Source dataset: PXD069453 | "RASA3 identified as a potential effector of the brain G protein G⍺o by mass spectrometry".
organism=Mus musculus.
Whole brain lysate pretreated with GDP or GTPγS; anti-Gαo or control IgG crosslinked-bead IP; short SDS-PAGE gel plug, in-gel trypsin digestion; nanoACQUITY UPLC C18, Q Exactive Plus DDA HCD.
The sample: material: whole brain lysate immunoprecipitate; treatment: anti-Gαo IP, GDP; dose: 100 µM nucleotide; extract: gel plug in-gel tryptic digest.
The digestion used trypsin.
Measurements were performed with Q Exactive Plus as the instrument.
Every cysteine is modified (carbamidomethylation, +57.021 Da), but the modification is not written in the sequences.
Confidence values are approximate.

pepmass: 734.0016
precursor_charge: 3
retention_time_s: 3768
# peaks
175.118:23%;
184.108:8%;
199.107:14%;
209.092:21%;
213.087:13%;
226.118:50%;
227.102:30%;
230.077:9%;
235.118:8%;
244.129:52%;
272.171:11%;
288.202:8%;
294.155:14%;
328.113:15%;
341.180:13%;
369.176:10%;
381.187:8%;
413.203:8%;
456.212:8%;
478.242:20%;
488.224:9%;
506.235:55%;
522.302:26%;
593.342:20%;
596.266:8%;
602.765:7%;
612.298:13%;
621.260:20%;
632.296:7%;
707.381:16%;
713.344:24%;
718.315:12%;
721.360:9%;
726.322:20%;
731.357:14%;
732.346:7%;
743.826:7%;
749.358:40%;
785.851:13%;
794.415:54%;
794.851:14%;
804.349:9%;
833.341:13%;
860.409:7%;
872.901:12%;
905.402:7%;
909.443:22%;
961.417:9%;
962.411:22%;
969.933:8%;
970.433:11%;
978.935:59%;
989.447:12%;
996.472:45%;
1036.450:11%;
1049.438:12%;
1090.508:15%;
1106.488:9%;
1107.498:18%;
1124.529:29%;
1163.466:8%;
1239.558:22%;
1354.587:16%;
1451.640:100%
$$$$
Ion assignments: 175.118: y1 +R | 288.202: y2 +L | 522.302: y4 +SF | 593.342: y5 +A | 707.381: y6 +N | 794.415: y7 +S | 909.443: y8 +D | 996.472: y9 +S | 1124.529: y10 +Q | 1239.558: y11 +D | 1354.587: y12 +D | 1451.640: y13 +P | 726.322: y13^2 | 794.851: y14^2 +H | 872.901: y16^2 +GV | 978.935: y18^2 +PN[+0.9840] | 1036.450: y19^2 +D | 244.129: b2 +KD | 341.180: b3 +P | 456.212: b4 +N[+0.9840] | 612.298: b6 +GV | 749.358: b7 +H | 602.765: b11^2 | 1107.498: y10-17 | 785.851: y14-18^2 | 969.933: y18-18^2 | 226.118: b2-18 | 227.102: b2-17 | 721.360: a7 | 213.087: int(DP) | 235.118: int(HP) | 294.155: int(GVH) | 328.113: int(DPN[+0.9840]) | 369.176: int(PN[+0.9840]GV) | 506.235: int(PN[+0.9840]GVH) | 970.433: y18-18^2 iso1
Call: KDPN[+0.9840]GVHPDDQSDSNASFLR, probability 0.98
Elemental formula: C91H138N28O36; Calculated monoisotopic mass: 2198.9829 Da; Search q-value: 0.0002; Source protein: Isoform 6 of Ankyrin-2 (Ank2, Q8C8R3-6); Order not shown by the fragments: G5-V6, S17-F18